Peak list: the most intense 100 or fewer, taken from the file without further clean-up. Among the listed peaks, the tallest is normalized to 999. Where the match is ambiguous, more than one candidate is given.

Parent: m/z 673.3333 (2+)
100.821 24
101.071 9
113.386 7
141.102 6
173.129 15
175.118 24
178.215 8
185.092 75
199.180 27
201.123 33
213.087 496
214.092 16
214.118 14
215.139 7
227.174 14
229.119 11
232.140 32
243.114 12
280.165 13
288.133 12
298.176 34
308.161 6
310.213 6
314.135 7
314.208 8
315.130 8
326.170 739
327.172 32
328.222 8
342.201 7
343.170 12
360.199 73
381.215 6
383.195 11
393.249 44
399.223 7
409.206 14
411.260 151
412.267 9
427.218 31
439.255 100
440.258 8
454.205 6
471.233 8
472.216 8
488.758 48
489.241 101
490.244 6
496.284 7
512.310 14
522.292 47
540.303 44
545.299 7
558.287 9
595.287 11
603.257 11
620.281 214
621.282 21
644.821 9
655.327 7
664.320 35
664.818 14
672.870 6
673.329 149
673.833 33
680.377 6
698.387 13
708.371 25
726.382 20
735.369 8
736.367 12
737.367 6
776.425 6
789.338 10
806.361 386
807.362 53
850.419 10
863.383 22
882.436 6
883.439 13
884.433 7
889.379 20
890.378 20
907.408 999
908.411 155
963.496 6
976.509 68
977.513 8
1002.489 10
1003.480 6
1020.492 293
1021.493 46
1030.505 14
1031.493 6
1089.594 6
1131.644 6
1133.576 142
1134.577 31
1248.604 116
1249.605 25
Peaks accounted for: 175.12 y(1), 232.14 y(2), 360.20 y(3), 489.24 y(4), 620.28 y(5), 806.36 y(6), 907.41 y(7), 454.21 y(7)²⁺, 1020.49 y(8), 1133.58 y(9), 1248.60 y(10), 213.09 b(2), 326.17 b(3), 439.26 b(4), 540.30 b(5), 726.38 b(6), 343.17 y(3)-NH3, 471.23 y(4)-H2O, 472.22 y(4)-NH3, 603.26 y(5)-NH3, 789.34 y(6)-NH3, 1002.49 y(8)-H2O, 558.29 y(9)-H2O²⁺, 308.16 b(3)-H2O, 522.29 b(5)-H2O, 708.37 b(6)-H2O, 185.09 a(2), 298.18 a(3), 411.26 a(4), 512.31 a(5), 698.39 a(6), 664.32 precursor-H2O²⁺, 673.33 precursor²⁺, 199.18 internal-LI-CO, 201.12 internal-DL-CO, 215.14 internal-IT, 227.17 internal-LI, 229.12 internal-DL, 288.13 internal-TW, 310.21 internal-LIT-H2O, 315.13 internal-EQG, 328.22 internal-LIT, 342.20 internal-DLI, 101.07 Q immonium, 214.09 b(2)+i, 327.17 b(3)+i, 412.27 a(4)+i, 440.26 b(4)+i, 490.24 y(4)+i, 621.28 y(5)+i, 664.82 precursor-H2O²⁺+i, 673.83 precursor²⁺+i, 807.36 y(6)+i, 908.41 y(7)+i, 1003.48 y(8)-H2O+i, 1021.49 y(8)+i, 1134.58 y(9)+i, 1249.61 y(10)+i
Proposed peptide: PDLITWMEQGR
How sure: 0.99
Modified residues: none
Molecular formula: C59H92N16O18S
Calculated mass: 1344.6496 Da
Mass error: +1.8 ppm
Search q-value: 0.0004
Order taken from the database: none

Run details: Sample details: run type: standard; material: synthetic tryptic peptide pool. The measurements used Orbitrap Fusion ETD as the mass spectrometer and HCD for fragmentation. These are synthetic peptides, not a digest.